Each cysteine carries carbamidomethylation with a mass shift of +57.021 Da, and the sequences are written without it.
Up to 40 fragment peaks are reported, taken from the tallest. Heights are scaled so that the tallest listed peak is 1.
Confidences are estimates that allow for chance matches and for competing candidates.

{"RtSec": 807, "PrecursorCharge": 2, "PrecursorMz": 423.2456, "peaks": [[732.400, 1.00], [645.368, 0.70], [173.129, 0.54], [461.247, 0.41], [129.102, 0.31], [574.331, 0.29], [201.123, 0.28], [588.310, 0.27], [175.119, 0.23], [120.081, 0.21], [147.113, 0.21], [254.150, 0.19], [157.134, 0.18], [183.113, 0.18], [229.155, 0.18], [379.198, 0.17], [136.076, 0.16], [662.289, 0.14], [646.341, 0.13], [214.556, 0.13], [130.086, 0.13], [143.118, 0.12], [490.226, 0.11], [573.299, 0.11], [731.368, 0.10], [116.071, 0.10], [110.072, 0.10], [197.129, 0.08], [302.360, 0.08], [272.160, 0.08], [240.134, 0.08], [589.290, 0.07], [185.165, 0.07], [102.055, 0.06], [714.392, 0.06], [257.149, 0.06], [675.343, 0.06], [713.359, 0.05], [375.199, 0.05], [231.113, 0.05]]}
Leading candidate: ISALSQAR
Probability correct: 99%
Modifications: none
Chemical formula: C35H64N12O12
Error: -0.0 ppm
Order taken from the database: S5-A7
Fragment matches: {"a2": 173.13, "y1": 175.12, "b2-H2O": 183.11, "b2": 201.12, "b3-H2O": 254.15, "b3": 272.16, "y4": 461.25, "y5": 574.33, "y6": 645.37, "y7-H2O": 714.39, "y7": 732.40}

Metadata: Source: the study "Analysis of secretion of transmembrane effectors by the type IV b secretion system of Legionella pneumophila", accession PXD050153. This one is from Legionella pneumophila. Protease used: trypsin. These are HCD spectra acquired on Q Exactive.